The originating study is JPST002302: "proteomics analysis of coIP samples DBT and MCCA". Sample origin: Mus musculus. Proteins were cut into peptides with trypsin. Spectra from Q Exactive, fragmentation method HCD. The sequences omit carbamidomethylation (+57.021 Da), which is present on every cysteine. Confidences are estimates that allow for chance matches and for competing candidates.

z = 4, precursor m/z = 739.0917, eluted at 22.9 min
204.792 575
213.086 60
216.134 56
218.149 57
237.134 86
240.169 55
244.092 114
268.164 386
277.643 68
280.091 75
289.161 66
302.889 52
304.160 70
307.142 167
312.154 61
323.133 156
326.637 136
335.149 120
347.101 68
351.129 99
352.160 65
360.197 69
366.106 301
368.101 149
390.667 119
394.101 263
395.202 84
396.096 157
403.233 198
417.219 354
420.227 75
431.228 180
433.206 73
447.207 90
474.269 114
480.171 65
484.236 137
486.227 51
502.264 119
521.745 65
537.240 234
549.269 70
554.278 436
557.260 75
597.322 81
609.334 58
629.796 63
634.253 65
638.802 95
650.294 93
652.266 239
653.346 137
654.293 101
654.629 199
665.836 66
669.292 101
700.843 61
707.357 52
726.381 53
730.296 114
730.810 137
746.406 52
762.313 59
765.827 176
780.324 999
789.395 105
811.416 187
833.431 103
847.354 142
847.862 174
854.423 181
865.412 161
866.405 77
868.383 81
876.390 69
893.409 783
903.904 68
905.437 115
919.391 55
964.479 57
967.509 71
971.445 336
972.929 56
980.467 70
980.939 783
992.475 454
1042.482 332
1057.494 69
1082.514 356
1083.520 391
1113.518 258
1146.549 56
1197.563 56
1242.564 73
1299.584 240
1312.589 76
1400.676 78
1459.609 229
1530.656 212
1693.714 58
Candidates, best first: {"HVN(deam)GQDQIVPGLYACGEAACASVHGANR isolated at M+1": "highly likely"}
Modifications: deamidation on N3 | Elemental formula: C122H190N40O42S2 | Theoretical neutral mass: 2951.3403 Da | Matched intensity: 61% | Measured neutral mass: 2952.338 Da (M+1 peak) | Stretches of unproven order: H1-V2, G4-Q5, P10-G11, A21-S22, N27-R28
Annotation:
237.134 → b2
244.092 → int(QD)
268.164 → int(PGL)
277.643 → y5++
289.161 → y2
326.637 → b6++
347.101 → int(CGE)
352.160 → b3
360.197 → y3
390.667 → b7++
395.202 → int(ASVH)
417.219 → y4
431.228 → int(PGLY)
447.207 → b8++
486.227 → y9++
502.264 → int(PGLYA)
521.745 → y10++
537.240 → b5
554.278 → y5
557.260 → y11++
634.253 → b6-H2O
650.294 → y13++
652.266 → b6
653.346 → y6
654.293 → y19+++
654.629 → y19+++ 13C
762.313 → b7-H2O
765.827 → y15++
780.324 → b7
811.416 → y8
847.354 → y16++
847.862 → y16++ 13C
865.412 → a8
893.409 → b8
903.904 → y17++
964.479 → a9
971.445 → y9
980.939 → y19++
992.475 → b9
1042.482 → y10
1113.518 → y11
1146.549 → b11
1242.564 → y12
1299.584 → y13
1459.609 → y14
1530.656 → y15
1693.714 → y16